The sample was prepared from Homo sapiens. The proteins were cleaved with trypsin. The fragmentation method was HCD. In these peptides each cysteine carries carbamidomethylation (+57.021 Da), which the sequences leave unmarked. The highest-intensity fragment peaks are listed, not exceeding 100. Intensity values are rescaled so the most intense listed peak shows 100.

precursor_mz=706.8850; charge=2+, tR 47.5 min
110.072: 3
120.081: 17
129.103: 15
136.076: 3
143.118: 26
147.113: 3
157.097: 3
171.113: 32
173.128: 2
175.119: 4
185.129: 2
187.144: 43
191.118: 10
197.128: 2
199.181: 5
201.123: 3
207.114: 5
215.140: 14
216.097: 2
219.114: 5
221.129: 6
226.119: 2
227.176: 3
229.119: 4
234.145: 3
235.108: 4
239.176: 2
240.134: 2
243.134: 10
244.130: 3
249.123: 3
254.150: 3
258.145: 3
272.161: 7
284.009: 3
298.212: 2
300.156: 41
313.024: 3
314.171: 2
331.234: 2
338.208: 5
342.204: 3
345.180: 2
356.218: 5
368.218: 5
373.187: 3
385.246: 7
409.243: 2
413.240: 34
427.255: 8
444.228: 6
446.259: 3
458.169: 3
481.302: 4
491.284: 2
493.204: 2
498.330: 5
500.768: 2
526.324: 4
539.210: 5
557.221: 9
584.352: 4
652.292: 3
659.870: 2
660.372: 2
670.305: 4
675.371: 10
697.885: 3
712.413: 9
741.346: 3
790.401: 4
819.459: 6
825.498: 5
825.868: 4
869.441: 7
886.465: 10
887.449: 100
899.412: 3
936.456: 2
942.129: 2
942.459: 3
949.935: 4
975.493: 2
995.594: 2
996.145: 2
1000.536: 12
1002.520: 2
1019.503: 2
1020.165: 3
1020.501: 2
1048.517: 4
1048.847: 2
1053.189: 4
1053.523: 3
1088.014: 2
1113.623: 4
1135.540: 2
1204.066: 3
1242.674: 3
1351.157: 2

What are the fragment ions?
887.449,y9
300.156,b3
413.240,b4
171.113,b2
143.118,a2
129.103,y1-H2O
215.140,EL-CO internal
1000.536,y10
243.134,EL internal
675.371,y7
557.221,PDGTAN(+0.98) internal
385.246,a4
869.441,y9-H2O
272.161,a3
444.228,y9²⁺
356.218,ELL internal
338.208,ELL-H2O internal
498.330,a5
199.181,LL-CO internal
790.401,y8
526.324,b5
229.119,VE internal
1113.623,y11
342.204,VEL internal
147.113,y1
697.885,precursor-H2O²⁺
227.176,LL internal
446.259,y4
201.123,y2-NH3
185.129,LA internal
331.234,y3
500.768,y10²⁺

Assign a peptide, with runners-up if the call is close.
1. AVELLPDGTAN(+0.98)LAK (secure)

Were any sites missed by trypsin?
The peptide contains none.